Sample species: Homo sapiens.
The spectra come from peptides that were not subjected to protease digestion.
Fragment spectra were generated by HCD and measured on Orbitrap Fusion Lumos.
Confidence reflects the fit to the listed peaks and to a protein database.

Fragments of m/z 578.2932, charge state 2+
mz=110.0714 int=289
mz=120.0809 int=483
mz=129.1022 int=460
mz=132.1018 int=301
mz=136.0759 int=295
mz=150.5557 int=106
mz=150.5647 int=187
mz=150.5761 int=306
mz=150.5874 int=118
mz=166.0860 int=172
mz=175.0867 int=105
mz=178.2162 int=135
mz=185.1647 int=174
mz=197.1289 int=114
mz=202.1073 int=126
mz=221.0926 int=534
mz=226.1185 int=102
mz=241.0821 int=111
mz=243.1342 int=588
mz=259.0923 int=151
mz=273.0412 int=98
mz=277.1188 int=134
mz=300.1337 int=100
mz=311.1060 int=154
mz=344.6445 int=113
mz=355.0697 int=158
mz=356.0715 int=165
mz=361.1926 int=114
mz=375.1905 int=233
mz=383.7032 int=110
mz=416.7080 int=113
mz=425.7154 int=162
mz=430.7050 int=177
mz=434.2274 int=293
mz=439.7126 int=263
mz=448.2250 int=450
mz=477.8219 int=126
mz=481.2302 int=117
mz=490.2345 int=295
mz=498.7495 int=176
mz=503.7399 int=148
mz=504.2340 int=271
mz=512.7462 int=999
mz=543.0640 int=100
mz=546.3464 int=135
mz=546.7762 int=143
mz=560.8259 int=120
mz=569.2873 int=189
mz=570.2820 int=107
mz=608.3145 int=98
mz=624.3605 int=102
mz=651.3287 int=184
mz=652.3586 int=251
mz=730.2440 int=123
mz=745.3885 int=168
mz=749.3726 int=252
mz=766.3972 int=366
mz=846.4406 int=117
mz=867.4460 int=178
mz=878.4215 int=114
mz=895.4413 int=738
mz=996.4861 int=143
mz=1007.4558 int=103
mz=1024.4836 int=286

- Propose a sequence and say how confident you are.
  KRGYFNEEL (good, 95%)

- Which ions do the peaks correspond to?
  b(8)^2+: 512.7462
b(7): 895.4413
y(2)-H2O: 243.1342
int. GY: 221.0926
imm(F): 120.0809
b(7)^2+: 448.2250
b(6): 766.3972
y(1): 132.1018
imm(Y): 136.0759
b(8): 1024.4836
y(4): 504.2340
b(7)-NH3^2+: 439.7126
b(6)-NH3: 749.3726
b(5): 652.3586
b(6)-NH3^2+: 375.1905
precursor-H2O^2+: 569.2873
a(7): 867.4460
int. EE: 259.0923
b(8)-H2O^2+: 503.7399
a(8): 996.4861
b(7)-NH3: 878.4215
int. EE-H2O: 241.0821
b(6)^2+: 383.7032
b(8)-NH3: 1007.4558
a(5): 624.3605

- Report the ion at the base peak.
  At m/z 512.7462: b(8)^2+, corresponding to the first 8 residues (KRGYFNEE), charge 2+.